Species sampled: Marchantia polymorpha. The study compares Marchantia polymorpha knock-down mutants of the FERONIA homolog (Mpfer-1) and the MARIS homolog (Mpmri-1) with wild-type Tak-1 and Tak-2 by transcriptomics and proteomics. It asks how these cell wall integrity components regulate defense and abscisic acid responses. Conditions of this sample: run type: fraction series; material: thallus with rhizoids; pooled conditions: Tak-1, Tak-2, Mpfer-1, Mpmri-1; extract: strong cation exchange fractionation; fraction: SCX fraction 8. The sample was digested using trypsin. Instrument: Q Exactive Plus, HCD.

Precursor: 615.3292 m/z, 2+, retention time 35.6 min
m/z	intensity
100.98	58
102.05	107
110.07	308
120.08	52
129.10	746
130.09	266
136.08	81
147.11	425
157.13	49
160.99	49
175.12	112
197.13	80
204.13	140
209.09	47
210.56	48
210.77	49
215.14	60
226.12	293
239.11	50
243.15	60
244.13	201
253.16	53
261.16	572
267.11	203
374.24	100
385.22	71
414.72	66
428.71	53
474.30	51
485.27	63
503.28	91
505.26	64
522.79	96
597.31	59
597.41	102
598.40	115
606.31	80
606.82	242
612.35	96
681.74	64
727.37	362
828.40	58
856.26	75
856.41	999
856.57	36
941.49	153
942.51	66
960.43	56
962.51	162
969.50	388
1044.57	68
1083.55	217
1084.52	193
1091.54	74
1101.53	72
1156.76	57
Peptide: LRDLNDEINK
Conf.: very strong, 99%
Modified residues: none
Precursor mass error: +2.2 ppm
Bonds covered: 6 of 9
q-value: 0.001
Protein: Uncharacterized protein (AXG93_3256s1410, A0A176VJ06)
Taxon: Marchantia polymorpha
Peak assignments: {"147.11": "y1", "261.16": "y2", "374.24": "y3", "503.28": "y4", "385.22": "b3", "612.35": "b5", "727.37": "b6", "856.41": "b7", "428.71": "b7(2+)", "969.50": "b8", "1083.55": "b9", "129.10": "y1-18", "130.09": "y1-17", "243.15": "y2-18", "244.13": "y2-17", "828.40": "y7-17", "253.16": "b2-17", "606.82": "precursor-17(2+)", "102.05": "E immonium"}